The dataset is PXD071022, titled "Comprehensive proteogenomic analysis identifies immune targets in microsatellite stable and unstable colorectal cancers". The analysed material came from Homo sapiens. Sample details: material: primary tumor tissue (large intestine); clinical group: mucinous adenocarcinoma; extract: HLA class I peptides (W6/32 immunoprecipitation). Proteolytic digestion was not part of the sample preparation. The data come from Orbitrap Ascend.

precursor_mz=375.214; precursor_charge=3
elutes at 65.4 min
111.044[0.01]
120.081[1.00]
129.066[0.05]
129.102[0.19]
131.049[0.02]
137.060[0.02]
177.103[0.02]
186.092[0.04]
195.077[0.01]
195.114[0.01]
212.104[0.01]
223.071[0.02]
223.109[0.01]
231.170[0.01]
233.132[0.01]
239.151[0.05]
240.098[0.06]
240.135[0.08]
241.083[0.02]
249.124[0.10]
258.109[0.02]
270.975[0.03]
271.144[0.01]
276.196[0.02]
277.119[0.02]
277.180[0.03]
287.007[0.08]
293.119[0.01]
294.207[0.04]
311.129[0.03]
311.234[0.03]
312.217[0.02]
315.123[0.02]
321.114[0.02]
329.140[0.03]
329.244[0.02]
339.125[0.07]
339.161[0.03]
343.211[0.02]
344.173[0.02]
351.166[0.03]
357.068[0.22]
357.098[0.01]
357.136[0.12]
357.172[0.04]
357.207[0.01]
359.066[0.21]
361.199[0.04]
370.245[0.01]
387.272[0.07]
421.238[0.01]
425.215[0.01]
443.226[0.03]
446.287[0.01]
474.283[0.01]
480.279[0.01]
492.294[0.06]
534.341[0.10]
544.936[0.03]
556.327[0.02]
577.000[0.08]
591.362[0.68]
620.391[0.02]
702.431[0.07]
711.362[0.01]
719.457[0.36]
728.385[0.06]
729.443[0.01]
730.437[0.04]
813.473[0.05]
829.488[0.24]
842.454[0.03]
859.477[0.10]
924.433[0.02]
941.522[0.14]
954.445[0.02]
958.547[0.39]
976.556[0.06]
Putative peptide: FEQKGFRLV
Match confidence: firm, 99%
Modified residues: none
Elemental formula: C53H82N14O13
Monoisotopic mass: 1122.6186 Da
Intensity explained: 53%
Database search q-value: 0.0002
Precursor neutral mass: 1122.620 Da
Order not fixed by the main ion series: L8-V9
Assigned peaks:
ion	m/z
imm F	120.08
y2	231.17
int(EQ-18)	240.10
a2	249.12
int(EQ)	258.11
b2	277.12
int(GFR)	361.20
y3-17	370.25
y3	387.27
int(EQKG)	443.23
int(GFRL)	474.28
y4	534.34
y5	591.36
y6-17	702.43
y6	719.46
y8-18	958.55
y8	976.56